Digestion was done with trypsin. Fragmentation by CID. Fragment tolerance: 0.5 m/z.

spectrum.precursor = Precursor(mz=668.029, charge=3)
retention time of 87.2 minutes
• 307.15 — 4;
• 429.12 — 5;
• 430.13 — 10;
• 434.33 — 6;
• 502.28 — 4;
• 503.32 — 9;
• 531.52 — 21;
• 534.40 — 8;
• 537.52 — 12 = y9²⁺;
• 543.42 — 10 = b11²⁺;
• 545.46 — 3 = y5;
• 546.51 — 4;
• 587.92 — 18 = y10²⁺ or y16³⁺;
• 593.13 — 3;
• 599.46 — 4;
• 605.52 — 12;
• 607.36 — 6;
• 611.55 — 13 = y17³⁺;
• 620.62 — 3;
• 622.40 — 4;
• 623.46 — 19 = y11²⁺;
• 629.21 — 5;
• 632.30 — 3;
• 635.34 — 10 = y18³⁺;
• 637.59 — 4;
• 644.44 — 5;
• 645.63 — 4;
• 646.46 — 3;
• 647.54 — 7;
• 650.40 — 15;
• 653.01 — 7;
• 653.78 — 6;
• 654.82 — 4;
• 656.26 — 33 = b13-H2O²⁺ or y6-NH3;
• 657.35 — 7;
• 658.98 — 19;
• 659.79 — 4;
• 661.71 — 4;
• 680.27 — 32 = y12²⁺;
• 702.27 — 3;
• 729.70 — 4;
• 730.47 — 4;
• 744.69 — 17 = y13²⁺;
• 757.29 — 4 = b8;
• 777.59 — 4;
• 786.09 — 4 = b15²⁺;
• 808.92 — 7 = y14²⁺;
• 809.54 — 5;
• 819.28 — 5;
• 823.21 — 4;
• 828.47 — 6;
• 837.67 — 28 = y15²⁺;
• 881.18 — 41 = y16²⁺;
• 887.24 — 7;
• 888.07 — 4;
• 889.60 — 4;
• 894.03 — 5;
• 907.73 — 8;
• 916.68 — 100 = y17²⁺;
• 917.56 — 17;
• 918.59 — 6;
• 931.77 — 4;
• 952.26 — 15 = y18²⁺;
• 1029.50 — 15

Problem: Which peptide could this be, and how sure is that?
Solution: VAASGEEIATRPFQLVTGR - high, 99%

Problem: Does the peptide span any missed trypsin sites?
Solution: No missed sites.